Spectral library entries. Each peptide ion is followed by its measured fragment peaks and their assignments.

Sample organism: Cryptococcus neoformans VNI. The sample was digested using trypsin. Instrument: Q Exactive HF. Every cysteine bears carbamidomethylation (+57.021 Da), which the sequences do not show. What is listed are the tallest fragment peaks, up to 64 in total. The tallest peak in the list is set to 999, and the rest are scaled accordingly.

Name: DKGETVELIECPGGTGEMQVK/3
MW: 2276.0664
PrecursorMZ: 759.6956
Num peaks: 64
69.071 38
70.066 434 imm P
72.081 240 imm V
84.045 55 imm E-H2O
84.081 38 imm K-NH3
86.097 999 imm L/I
102.055 189 imm E
116.017 36
120.081 31
129.066 105
129.102 281 y1-H2O+
130.086 48 y1-NH3+
133.043 508 imm C(cam)
136.076 28
147.076 149
147.113 149 y1+
155.081 55 int PG
156.077 130
159.112 162
175.119 40
185.092 70
185.165 42
187.108 96
199.180 33 int LI-CO
200.139 91
212.103 53 int PGG
214.119 30
215.139 30 int EL-CO
226.118 32 b2-H2O+
227.175 48 int LI
229.118 48 int VE
243.133 130 int EL
246.181 78 y2+
261.155 41
262.085 47 int EC-CO
280.165 65
290.080 194 int EC
298.175 51
313.149 28 int PGGT
315.111 31 int CPG
356.218 41 int ELI
369.212 121
374.239 45 y3+
403.164 112 int IEC
430.193 47 b4+
436.722 58 b8++
466.265 28
493.240 49 y10-H2O++
502.247 568 y10++
505.278 69 y4+
513.295 29
537.302 28
557.784 43 b10++
573.257 32 y11-H2O++
582.261 200 y11++
612.297 31 b6-H2O+
630.310 75 b6+
665.840 66
666.341 475
691.342 95 y6+
713.628 31
776.384 44
872.431 85 b8+
1003.483 34 y10+
Match confidence: 99%

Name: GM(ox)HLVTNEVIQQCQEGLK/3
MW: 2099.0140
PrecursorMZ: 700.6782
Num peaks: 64
55.055 38
70.066 66
72.081 660 imm V
74.061 174 y1++
84.045 66 imm E-H2O
86.097 999 imm L/I
101.071 129 imm Q
102.055 101 imm E
129.102 80 y1-H2O+
130.086 60 y1-NH3+
132.102 89
147.113 247 y1+
156.077 46
157.133 93
180.101 101
185.128 186
187.108 45
201.123 57
211.144 67
213.159 51
215.139 43
216.098 35
228.134 97
231.097 43
233.149 504
242.149 146
257.124 39
260.123 72
261.127 233
284.160 56
286.176 110
302.134 40
303.177 97
317.218 121 y3+
326.171 94
344.180 51
371.192 36
375.170 112
418.205 55
441.196 44 b8-NH3++
444.207 42 int VTNE
446.243 98
449.707 114 b8++
455.206 42 b4+
459.208 883
474.237 256
485.245 47
486.733 36 y8-H2O++
496.238 41
499.241 82 b9++
552.279 37 y9++
554.274 69 b5+
570.299 50
574.319 38 y5+
584.304 80
587.321 64
628.339 195
634.829 46
691.369 66
726.341 39
734.348 111 y6+
813.418 97
862.404 46 y7+
898.410 46 b8+
Match confidence: 99%

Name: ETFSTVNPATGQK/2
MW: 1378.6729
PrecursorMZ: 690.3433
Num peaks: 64
70.066 34 imm P
72.081 50 imm V
86.097 93
102.055 73 a1+
120.081 999 imm F
129.102 108 y1-H2O+
130.086 77 y1-NH3+
136.075 41
140.070 47
147.113 301 y1+
153.066 68
158.081 37
171.076 89 int ST-H2O
183.112 39
185.092 117
187.071 35
189.087 38 int ST
195.076 52
203.103 220 a2+
204.134 74
207.113 105 int FS-CO
213.087 574 b2-H2O+
216.098 46
221.128 52 int TF-CO
231.097 536 b2+
235.107 81 int FS
249.123 57 int TF
270.144 56 int PAT
275.171 91 y2+
304.058 127
314.150 101
318.144 123
332.160 56
332.192 258 y3+
342.145 199
360.155 568 b3-H2O+
366.176 47
378.166 160 b3+
402.169 37
402.199 40 int STVN
419.192 113
429.176 102
433.241 216 y4+
437.204 36 a4+
447.187 167 b4-H2O+
455.227 47 int PATGQ
465.198 83 b4+
504.278 40 y5+
512.214 236
530.225 356
548.236 155 b5-H2O+
557.285 48
575.297 54 y11++
584.306 44 y6-NH3+
601.331 886 y6+
611.280 50
629.292 234
647.302 84 b6-H2O+
702.342 38
713.592 77
713.654 36
715.373 711 y7+
814.440 242 y8+
915.486 85 y9+
Match confidence: 99%